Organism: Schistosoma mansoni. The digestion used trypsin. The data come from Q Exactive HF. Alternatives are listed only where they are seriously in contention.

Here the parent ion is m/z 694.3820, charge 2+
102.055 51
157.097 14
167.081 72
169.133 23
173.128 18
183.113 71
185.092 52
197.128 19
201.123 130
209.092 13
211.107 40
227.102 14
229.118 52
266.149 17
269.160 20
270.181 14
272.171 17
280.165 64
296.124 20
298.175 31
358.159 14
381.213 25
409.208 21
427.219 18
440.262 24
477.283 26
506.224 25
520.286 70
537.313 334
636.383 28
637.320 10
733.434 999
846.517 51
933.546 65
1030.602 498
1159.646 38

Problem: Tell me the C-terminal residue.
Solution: Arginine, i.e. R.

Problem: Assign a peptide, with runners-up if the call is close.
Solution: EVEPSLPVPPAPR
Match confidence: very strong

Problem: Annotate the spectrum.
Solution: [(272.171, "y2"), (440.262, "y4"), (537.313, "y5"), (636.383, "y6"), (733.434, "y7"), (846.517, "y8"), (933.546, "y9"), (1030.602, "y10"), (1159.646, "y11"), (229.118, "b2"), (358.159, "b3"), (520.286, "y5-17"), (211.107, "b2-18"), (637.320, "b6-18"), (102.055, "a1"), (201.123, "a2"), (157.097, "internal PS-28"), (167.081, "internal PS-18"), (169.133, "internal PV-28"), (185.092, "internal PS"), (197.128, "internal PV"), (209.092, "internal EP-18"), (227.102, "internal EP"), (266.149, "internal PPA"), (280.165, "internal PSL-18"), (298.175, "internal PSL"), (427.219, "internal EPSL")]